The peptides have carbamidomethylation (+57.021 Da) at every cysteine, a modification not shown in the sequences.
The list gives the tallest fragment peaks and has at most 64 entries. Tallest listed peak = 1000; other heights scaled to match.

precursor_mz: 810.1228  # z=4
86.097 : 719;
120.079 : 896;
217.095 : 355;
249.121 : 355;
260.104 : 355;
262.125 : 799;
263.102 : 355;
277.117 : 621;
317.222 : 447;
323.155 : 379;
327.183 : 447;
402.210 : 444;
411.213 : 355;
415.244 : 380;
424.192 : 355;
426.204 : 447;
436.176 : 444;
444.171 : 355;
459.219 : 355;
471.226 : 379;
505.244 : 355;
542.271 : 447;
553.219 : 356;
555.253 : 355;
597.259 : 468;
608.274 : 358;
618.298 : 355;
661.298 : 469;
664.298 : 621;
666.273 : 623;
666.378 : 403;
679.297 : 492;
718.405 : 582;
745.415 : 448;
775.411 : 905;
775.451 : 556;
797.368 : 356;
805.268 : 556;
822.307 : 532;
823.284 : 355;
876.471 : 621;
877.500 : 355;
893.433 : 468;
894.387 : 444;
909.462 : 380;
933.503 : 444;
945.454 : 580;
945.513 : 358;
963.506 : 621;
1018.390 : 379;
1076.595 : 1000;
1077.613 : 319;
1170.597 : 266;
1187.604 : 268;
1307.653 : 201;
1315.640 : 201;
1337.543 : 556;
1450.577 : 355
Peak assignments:
317.222	y3 +AVK
718.405	y8
876.471	y10 +TG
963.506	y11 +S
1076.595	y12 +L
822.307	b7
1337.543	b12
945.513	y11-H2O
1187.604	y13-NH3
805.268	b7-NH3
459.219	int. PVFD
86.097	immonium L/I
120.079	immonium F
Putative peptide: FNVGEDCPVFDGLFEFCQLSTGGSVASAVK - 0.60
Measured neutral mass: 3236.462 Da

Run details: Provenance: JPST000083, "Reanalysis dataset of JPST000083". The sample is from Homo sapiens. The proteins underwent trypsin digestion. Instrument used: TripleTOF 5600.